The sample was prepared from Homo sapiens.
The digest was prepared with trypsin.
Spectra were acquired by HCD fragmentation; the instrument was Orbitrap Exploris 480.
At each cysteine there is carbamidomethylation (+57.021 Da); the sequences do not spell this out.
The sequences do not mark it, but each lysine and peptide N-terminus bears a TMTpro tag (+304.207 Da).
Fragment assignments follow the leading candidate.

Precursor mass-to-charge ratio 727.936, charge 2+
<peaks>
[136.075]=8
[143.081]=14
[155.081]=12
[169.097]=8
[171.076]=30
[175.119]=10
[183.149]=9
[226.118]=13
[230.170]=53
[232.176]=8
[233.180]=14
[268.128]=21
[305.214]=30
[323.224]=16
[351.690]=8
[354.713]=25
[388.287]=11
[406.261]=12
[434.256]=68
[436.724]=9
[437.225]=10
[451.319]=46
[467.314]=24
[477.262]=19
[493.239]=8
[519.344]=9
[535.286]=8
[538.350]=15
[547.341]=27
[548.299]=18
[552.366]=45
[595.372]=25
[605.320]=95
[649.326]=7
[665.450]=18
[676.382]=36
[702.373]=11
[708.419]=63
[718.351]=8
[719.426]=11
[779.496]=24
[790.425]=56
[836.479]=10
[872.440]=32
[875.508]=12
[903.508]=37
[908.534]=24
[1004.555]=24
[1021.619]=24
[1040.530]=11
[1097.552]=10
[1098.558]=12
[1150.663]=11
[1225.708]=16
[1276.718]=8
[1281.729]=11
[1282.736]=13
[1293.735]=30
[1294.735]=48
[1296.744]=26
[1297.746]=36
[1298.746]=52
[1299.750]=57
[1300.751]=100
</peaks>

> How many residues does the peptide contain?
Residues: 7.

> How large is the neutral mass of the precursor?
1453.857 Da [(m/z − 1.00728) × 2].

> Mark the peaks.
305.21 (intact tag), 406.26 (a1), 434.26 (b1), 451.32 (y1), 519.34 (a2), 547.34 (b2), 552.37 (y2), 665.45 (y3), 676.38 (b3), 719.43 (prec-17(2+)), 779.50 (y4), 790.43 (b4), 875.51 (a5), 903.51 (b5), 908.53 (y5), 1004.56 (b6), 1021.62 (y6)

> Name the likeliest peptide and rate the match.
#1 EIENLTK - 99%

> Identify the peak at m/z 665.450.
m/z 665.450 represents y3, namely the last 3 residues (LTK), charge 1+.

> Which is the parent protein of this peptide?
Filamin A-interacting protein 1-like (FILIP1L, Q4L180), residues 763 to 769.